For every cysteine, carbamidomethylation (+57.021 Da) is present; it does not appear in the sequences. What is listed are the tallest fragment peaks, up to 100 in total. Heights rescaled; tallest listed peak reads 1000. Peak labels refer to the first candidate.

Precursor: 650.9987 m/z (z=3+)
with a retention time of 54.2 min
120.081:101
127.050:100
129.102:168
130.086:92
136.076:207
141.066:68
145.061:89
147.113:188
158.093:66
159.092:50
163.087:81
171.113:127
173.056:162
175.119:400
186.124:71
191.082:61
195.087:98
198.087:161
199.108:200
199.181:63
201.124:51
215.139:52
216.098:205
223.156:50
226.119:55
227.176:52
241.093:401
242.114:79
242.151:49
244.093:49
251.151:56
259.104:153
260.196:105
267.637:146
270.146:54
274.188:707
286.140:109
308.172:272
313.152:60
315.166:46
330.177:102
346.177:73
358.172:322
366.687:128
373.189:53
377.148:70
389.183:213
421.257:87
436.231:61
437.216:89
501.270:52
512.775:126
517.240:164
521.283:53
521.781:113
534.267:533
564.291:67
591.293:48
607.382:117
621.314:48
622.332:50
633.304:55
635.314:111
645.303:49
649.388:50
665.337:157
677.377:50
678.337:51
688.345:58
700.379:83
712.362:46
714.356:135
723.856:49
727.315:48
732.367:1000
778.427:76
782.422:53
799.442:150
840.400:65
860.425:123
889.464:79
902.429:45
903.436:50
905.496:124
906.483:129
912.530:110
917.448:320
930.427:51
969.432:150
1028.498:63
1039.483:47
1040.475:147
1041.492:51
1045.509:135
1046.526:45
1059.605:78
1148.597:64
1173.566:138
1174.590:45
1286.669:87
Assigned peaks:
m/z 175.119: y1 +R
m/z 437.216: y3 +FD
m/z 534.267: y4 +P
m/z 267.637: y4++
m/z 635.314: y5 +T
m/z 732.367: y6 +P
m/z 366.687: y6++
m/z 860.425: y8 +GA
m/z 917.448: y9 +G
m/z 1045.509: y10 +Q
m/z 1173.566: y11 +Q
m/z 712.362: y13++ +HL
m/z 145.061: b1 +[Carbamyl]-T
m/z 259.104: b2 +N
m/z 358.172: b3 +V
m/z 665.337: b6 +LGH
m/z 778.427: b7 +L
m/z 906.483: b8 +Q
m/z 1148.597: b11 +QGG
m/z 158.093: y1-NH3
m/z 517.240: y4-NH3
m/z 714.356: y6-H2O
m/z 241.093: b2-H2O
m/z 889.464: b8-NH3
m/z 330.177: a3
m/z 171.113: int. LG
m/z 195.087: int. GH
m/z 199.108: int. PT
m/z 223.156: int. HL-CO
m/z 226.119: int. GAP
m/z 242.151: int. LQ
m/z 251.151: int. HL
m/z 270.146: int. APT
m/z 308.172: int. LGH
m/z 346.177: int. TPF
m/z 421.257: int. LGHL
m/z 436.231: int. GHLQ
m/z 120.081: Imm-F
Candidate: [Carbamyl]-TNVLGHLQQGGAPTPFDR
Estimated confidence: confident, 99%
Competing matches: none
Precursor mass error: +1.8 ppm
Intensity explained: 52%
Backbone bonds with an ion: 15 of 17
From protein: ATP-dependent 6-phosphofructokinase, liver type (PFKL, P17858)
Residues: 655-672
Neutral mass: 1949.974 Da

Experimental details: The sample was obtained from Homo sapiens. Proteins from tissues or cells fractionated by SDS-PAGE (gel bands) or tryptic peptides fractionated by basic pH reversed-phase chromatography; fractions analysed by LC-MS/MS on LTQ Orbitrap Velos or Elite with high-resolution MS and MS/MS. Recorded for this sample: clinical group: histologically normal; time: adult; material: monocytes; extract: basic reversed-phase peptide fractionation; method: basic reversed-phase fractionation, LTQ Orbitrap Elite; fraction: 23. Peptides were produced with trypsin as the protease. Fragment ions were generated by HCD.